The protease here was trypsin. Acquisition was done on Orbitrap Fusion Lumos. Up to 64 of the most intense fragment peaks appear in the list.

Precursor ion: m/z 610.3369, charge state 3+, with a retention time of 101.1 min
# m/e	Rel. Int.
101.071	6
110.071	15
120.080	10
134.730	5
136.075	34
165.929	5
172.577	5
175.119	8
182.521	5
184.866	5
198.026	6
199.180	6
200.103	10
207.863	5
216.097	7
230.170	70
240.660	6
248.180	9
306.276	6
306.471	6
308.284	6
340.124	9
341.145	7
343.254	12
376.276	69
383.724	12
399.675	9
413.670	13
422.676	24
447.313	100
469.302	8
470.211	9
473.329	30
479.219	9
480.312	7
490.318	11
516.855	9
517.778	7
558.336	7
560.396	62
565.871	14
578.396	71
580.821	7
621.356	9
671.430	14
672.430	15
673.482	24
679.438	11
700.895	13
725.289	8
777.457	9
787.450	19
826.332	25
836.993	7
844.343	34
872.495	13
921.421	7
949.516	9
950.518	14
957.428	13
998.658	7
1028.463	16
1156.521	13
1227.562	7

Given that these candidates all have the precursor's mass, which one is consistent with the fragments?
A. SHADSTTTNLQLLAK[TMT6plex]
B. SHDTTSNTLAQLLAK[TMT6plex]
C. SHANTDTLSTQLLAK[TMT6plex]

B; SHDTTSNTLAQLLAK[TMT6plex].

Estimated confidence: near certain, 99%
Ion assignments: 101.07: Imm-Q | 110.07: Imm-H | 200.10: internal AQ | 216.10: internal NT | 230.17: cleaved tag | 340.12: b3+ | 376.28: y1+ | 413.67: b8-H2O++ | 422.68: b8++ | 447.31: y2+ | 470.21: b9-H2O++ | 479.22: b9++ | 560.40: y3+ | 673.48: y4+ | 725.29: b7-H2O+ | 826.33: b8-H2O+ | 844.34: b8+ | 957.43: b9+ | 1028.46: b10+ | 1156.52: b11+